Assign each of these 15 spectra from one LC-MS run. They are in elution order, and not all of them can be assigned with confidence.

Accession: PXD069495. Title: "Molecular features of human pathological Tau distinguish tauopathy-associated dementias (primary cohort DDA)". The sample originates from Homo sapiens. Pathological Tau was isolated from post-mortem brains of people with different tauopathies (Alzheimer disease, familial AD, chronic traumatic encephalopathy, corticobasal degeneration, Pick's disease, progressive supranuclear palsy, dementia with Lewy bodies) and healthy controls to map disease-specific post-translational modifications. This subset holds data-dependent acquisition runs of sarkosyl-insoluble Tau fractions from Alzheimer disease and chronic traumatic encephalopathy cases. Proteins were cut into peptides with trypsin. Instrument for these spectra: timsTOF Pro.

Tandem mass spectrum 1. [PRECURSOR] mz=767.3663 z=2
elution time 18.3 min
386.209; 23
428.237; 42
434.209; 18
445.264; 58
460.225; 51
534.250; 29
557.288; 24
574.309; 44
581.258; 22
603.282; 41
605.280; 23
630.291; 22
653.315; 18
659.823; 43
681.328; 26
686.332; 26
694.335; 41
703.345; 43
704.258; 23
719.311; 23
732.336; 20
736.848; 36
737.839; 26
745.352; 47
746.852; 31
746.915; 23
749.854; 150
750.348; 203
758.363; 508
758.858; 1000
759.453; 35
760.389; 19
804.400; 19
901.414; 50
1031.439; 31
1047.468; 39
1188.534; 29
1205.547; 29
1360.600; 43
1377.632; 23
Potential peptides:
* QSIGTENTEENRR (confidence 99%)
Chemical formula: C59H100N22O26
Mass error: +0.1 ppm
Matched intensity: 67%
Bonds covered: 7 of 12
Organism: Homo sapiens
Specificity: one end was not made by the enzyme
Order not fixed by the main ion series: Q1-S2, T5-N7, N11-R13
Fragment annotation:
386.209: b4
428.237: y3-NH3
445.264: y3
557.288: y4-NH3
574.309: y4
603.282: y10++
659.823: y11++
686.332: y5-NH3
694.335: y12-H2O++
703.345: y5
758.363: precursor-H2O++
758.858: precursor-NH3++
804.400: y6
901.414: y7-NH3
1188.534: y10-NH3
1205.547: y10

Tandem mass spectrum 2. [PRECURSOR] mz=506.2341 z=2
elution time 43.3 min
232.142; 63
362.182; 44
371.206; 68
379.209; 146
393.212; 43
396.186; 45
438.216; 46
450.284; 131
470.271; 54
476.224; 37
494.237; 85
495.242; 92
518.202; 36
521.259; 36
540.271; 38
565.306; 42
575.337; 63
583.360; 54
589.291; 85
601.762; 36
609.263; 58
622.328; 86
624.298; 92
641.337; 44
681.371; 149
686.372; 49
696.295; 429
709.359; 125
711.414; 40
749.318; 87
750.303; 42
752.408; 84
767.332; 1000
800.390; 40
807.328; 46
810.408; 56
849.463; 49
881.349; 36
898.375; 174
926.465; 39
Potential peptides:
* LMASDDFGR (confidence 99%)
Chemical formula: C42H66N12O15S
Mass error: +4.5 ppm
Matched intensity: 55%
Bonds covered: 7 of 8
Organism: Homo sapiens
Specificity: one end was not made by the enzyme
Order not fixed by the main ion series: G8-R9
Fragment annotation:
232.142: y2
362.182: y3-NH3
379.209: y3
476.224: y4-H2O
494.237: y4
609.263: y5
696.295: y6
749.318: y7-H2O
750.303: y7-NH3
767.332: y7
881.349: y8-NH3
898.375: y8

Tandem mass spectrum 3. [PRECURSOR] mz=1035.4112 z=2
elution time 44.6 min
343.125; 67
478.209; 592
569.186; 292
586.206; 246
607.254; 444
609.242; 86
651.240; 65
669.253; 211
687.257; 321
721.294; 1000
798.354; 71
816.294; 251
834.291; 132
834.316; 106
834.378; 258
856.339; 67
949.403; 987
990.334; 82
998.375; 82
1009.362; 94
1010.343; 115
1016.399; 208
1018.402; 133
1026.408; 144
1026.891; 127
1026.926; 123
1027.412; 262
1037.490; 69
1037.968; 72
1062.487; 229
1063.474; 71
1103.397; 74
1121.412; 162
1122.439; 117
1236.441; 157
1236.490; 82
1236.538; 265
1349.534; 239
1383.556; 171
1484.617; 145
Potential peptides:
* (+27.99)-TNDDQTMC(+71.04)LDINEC(+71.04)ER (confidence 30%)
* T(+27.99)NDDQTMC(+71.04)LDINEC(+71.04)ER (confidence 5%)
* TNDDQT(+27.99)MC(+71.04)LDINEC(+71.04)ER (confidence 5%)
* other (confidence 60%)
The site of the modification is ambiguous.
Fragment annotation, taking the likeliest candidate:
478.209: y3
607.254: y4
721.294: y5
834.291: b7
834.378: y6
949.403: y7
990.334: b8-H2O
1026.408: precursor-H2O++
1026.891: precursor-NH3++
1062.487: y8
1121.412: b9
1236.441: b10
1236.538: y9
1349.534: b11

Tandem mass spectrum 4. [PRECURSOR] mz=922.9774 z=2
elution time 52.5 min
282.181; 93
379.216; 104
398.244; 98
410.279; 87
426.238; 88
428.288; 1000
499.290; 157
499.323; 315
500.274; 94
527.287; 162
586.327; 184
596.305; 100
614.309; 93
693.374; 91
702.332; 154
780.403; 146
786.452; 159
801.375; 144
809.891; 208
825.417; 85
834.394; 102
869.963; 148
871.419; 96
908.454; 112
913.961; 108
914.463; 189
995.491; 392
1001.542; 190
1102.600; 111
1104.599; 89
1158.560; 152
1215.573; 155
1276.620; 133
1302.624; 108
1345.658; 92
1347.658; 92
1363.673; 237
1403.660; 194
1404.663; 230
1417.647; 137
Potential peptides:
* IISN(-17.03)ASC(+71.04)TTNC(+71.04)LAPLAK (confidence 70%)
* other (confidence 30%)
Fragment annotation:
282.181: int(LAP)
410.279: y4-H2O
428.288: y4
499.323: y5
786.452: y7
801.375: y15-NH3++
809.891: y15++
913.961: precursor-H2O++
914.463: precursor-NH3++
1001.542: y9
1102.600: y10
1276.620: y11
1345.658: y12-H2O
1363.673: y12
1417.647: b13

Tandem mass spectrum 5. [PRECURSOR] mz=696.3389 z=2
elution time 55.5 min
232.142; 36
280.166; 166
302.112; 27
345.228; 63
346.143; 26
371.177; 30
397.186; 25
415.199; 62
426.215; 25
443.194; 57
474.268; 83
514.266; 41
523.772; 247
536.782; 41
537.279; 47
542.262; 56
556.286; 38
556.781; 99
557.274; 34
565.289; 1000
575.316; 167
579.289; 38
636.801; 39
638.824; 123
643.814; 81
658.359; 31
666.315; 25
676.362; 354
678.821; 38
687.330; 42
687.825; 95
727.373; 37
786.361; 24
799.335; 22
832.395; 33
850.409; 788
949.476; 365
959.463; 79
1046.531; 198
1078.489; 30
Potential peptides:
* DFT(-18.01)PVC(+71.04)TTELGR (confidence 90%)
Chemical formula: C60H94N16O20S
Mass error: +5.8 ppm
Matched intensity: 88%
Bonds covered: 10 of 11
Organism: Homo sapiens
Order not fixed by the main ion series: G11-R12
Fragment annotation:
232.142: y2
280.166: int(T(-18.01)PV)
345.228: y3
346.143: b3
371.177: int(PVC(+71.04))
415.199: a4
443.194: b4
474.268: y4
514.266: a5
523.772: y9++
542.262: b5
556.286: y10-H2O++
556.781: y10-NH3++
565.289: y10++
575.316: y5
638.824: y11++
658.359: y6-H2O
676.362: y6
687.330: precursor-H2O++
687.825: precursor-NH3++
799.335: b7-H2O
832.395: y7-H2O
850.409: y7
949.476: y8
1046.531: y9

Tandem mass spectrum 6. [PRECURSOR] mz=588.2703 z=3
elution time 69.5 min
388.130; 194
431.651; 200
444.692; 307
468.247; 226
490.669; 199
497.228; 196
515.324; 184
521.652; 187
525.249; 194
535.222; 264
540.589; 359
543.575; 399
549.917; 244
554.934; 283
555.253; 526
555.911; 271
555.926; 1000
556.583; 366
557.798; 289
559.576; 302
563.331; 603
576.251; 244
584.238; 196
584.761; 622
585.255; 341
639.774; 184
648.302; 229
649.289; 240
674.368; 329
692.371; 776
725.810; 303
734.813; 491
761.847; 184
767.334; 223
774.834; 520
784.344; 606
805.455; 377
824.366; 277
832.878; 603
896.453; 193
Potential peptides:
* VPVGDQPPDIEFQIR, carrying an iron(III) ion in place of three protons (+52.911 Da) at an undetermined site (confidence 40%)
* other (confidence 60%)
Fragment annotation:
557.798: y9++
563.331: y4
674.368: y5-H2O
692.371: y5
774.834: y13-H2O++
805.455: y6

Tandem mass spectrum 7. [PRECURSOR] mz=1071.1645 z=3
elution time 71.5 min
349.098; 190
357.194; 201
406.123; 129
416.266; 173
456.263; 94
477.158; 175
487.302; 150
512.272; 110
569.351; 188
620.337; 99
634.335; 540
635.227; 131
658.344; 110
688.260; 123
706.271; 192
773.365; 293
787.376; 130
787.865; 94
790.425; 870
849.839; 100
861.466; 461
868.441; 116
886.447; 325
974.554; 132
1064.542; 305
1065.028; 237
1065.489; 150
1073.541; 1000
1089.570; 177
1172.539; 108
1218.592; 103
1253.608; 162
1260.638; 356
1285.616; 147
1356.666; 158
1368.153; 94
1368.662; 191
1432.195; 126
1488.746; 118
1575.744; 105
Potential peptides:
* C(+71.04)C(+71.04)GAGTAADTDM(+15.99)TTQLISSNLELHSLSTGR (confidence 60%)
* other (confidence 40%)
Fragment annotation:
349.098: b2
406.123: b3
477.158: b4
620.337: y6
635.227: b6
688.260: b7-H2O
706.271: b7
1065.489: precursor-NH3+++
1253.608: y23++
1368.153: y26++
1368.662: y26++ M+1
1432.195: y28++

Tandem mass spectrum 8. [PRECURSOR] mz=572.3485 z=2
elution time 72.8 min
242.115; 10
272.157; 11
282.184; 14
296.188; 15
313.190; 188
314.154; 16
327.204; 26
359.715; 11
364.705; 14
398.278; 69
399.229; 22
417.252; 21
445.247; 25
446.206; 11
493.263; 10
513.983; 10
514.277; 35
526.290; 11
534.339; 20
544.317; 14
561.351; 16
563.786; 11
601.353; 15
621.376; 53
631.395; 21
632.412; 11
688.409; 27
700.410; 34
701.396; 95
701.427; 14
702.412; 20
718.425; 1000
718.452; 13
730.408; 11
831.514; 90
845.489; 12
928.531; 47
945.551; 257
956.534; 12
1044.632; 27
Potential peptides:
* VVNIPSFIVR (confidence 99%)
Chemical formula: C54H90N14O13
Mass error: +1.1 ppm
Matched intensity: 81%
Bonds covered: 6 of 9
Organism: Homo sapiens
Specificity: one end was not made by the enzyme
Order not fixed by the main ion series: F7-R10
Fragment annotation:
313.190: b3
327.204: int(VNI)
359.715: y6++
445.247: int(IPSF)
534.339: y4
544.317: int(PSFIV)
621.376: y5
700.410: y6-H2O
701.396: y6-NH3
718.425: y6
831.514: y7
928.531: y8-NH3
945.551: y8
1044.632: y9

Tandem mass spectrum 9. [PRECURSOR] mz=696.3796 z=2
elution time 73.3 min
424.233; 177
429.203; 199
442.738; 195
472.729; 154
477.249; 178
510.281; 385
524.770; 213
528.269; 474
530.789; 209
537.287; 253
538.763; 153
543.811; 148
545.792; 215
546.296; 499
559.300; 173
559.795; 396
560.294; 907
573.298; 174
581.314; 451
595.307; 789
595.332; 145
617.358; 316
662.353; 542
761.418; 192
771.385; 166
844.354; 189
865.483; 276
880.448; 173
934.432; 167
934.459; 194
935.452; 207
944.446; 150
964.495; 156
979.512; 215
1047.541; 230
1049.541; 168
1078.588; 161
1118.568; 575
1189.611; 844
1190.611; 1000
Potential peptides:
* TPTEVKDYLAAIA (confidence 98%)
Chemical formula: C63H102N14O21
Mass error: +7.4 ppm
Matched intensity: 41%
Bonds covered: 7 of 12
Organism: Homo sapiens
Specificity: one end was not made by the enzyme
Order not fixed by the main ion series: T1-E4, K6-D7, I12-A13
Fragment annotation:
424.233: y8-NH3++
429.203: b4
528.269: b5
559.795: b10++
595.307: b11++
771.385: b7
934.459: b8
1047.541: b9
1118.568: b10
1189.611: b11
1190.611: b11 M+1

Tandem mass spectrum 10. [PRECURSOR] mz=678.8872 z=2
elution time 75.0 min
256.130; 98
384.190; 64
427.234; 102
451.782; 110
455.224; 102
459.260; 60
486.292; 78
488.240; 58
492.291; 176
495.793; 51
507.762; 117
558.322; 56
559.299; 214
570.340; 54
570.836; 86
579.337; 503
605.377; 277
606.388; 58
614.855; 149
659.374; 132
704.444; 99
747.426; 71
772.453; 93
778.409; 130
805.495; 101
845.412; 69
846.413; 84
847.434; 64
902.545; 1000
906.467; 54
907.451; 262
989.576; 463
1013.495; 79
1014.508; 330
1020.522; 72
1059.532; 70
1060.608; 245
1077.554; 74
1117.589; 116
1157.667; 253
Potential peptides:
* GAAPASPTVLGFLR (confidence 99%)
Chemical formula: C62H101N17O17
Mass error: +2.7 ppm
Matched intensity: 56%
Bonds covered: 9 of 13
Organism: Homo sapiens
Specificity: one end was not made by the enzyme
Order not fixed by the main ion series: G1-A2, G11-R14
Fragment annotation:
256.130: int(PAS)
455.224: b6
486.292: y9-H2O++
492.291: y4
579.337: y11++
605.377: y5
614.855: y12++
704.444: y6
805.495: y7
902.545: y8
989.576: y9
1060.608: y10
1157.667: y11

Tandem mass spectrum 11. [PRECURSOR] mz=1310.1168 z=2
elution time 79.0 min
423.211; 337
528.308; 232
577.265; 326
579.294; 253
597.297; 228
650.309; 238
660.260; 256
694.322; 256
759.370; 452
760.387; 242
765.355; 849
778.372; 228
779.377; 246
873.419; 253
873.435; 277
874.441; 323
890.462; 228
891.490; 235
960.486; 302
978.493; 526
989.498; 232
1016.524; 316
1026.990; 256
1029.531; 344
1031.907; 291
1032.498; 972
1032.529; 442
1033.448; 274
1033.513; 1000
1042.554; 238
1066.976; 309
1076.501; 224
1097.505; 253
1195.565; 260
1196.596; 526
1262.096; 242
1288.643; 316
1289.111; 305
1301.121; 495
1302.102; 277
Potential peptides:
* DLYANTVLSGGTTMYPGIADRM(+15.99)Q(+0.98)K (confidence 25%)
* DLYANTVLSGGTTMYPGIADR(+0.98)M(+15.99)QK (confidence 15%)
* other (confidence 60%)
The site of the modification is ambiguous.
Fragment annotation, taking the likeliest candidate:
577.265: b5
579.294: y4
694.322: y5
759.370: b7-H2O
765.355: y6
873.435: b8-NH3
890.462: b8
960.486: b9-NH3
1016.524: b10-H2O
1032.529: y9
1195.565: y10
1301.121: precursor-H2O++

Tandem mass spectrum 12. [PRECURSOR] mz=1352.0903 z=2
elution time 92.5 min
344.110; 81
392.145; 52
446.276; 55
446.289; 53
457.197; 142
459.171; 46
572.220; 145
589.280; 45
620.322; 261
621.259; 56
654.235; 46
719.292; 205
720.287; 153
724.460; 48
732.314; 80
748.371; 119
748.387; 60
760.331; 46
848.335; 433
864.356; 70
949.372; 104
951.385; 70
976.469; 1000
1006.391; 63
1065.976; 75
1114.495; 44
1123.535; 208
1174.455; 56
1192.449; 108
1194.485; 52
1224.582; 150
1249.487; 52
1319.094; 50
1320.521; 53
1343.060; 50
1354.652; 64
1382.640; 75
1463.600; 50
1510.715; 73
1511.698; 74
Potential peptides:
* (+43.01)-ADDLDFETGDAGASATFPMQC(+71.04)SALR (confidence 35%)
* other (confidence 65%)
Fragment annotation:
392.145: int(DFE)
446.276: y4
459.171: int(DDLD)
620.322: y5
720.287: b6
748.371: y6
976.469: y8
1065.976: y20++
1114.495: y21-H2O++
1123.535: y9
1224.582: y10
1343.060: precursor-H2O++
1382.640: y12
1510.715: y14

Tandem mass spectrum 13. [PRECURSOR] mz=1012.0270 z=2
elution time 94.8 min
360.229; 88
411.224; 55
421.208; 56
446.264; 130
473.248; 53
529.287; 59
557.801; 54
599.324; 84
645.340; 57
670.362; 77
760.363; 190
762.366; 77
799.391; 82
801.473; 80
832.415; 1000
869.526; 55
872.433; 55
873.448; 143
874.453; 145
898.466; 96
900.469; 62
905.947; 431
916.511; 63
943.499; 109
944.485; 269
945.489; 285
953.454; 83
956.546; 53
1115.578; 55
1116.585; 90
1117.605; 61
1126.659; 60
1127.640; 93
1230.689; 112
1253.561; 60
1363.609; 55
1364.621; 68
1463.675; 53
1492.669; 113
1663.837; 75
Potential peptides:
* VLFPGNSTQYN(+0.98)ILEGLEK (confidence 90%)
Chemical formula: C92H143N21O30
Mass error: +4.2 ppm
Matched intensity: 48%
Bonds covered: 5 of 17
Organism: Homo sapiens
Order not fixed by the main ion series: V1-L2, P4-Q9, Y10-N11, I12-E14, G15-K18
Fragment annotation:
360.229: b3
446.264: y4
801.473: y7
832.415: y15++
905.947: y16++
944.485: b9
945.489: b9 M+1
1663.837: y15

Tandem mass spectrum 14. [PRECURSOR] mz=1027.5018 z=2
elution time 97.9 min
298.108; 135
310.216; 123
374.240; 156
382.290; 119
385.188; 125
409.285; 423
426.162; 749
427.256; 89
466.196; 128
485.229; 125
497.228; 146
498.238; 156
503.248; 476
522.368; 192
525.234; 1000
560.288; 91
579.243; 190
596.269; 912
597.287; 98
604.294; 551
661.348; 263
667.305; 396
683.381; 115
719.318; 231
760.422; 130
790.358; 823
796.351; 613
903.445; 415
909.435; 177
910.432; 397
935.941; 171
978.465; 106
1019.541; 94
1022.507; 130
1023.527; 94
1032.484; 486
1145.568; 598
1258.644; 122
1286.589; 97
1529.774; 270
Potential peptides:
* (-18.01)-EDAQVAAEILEIADTPSGDK (confidence 75%)
* other (confidence 25%)
Fragment annotation:
298.108: b3
426.162: b4
427.256: int(AEIL)
485.229: y5-H2O
503.248: y5
525.234: b5
579.243: b6-NH3
596.269: b6
604.294: y6
667.305: b7
719.318: y7
790.358: y8
796.351: b8
903.445: y9
909.435: b9
1022.507: b10
1032.484: y10
1145.568: y11
1258.644: y12
1529.774: y15

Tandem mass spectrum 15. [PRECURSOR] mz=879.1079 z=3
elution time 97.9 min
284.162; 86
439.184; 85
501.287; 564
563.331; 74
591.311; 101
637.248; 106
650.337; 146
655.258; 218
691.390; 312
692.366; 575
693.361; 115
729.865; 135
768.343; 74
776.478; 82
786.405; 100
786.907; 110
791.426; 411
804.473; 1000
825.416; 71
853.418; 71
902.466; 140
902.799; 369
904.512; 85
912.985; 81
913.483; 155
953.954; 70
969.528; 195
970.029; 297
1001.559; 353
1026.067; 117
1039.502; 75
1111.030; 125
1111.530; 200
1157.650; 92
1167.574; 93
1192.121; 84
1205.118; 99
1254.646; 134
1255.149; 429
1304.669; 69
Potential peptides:
* STLINSLFLTDLYS(+27.99)PEYPGPSHR (confidence 25%)
* STLINSLFLT(+27.99)DLYSPEYPGPSHR (confidence 10%)
* other (confidence 65%)
The site of the modification is ambiguous.
Fragment annotation, taking the likeliest candidate:
284.162: b3-H2O
650.337: y6
953.954: y16++
1039.502: y9
1111.030: y19++
1111.530: y19++ M+1
1167.574: y20++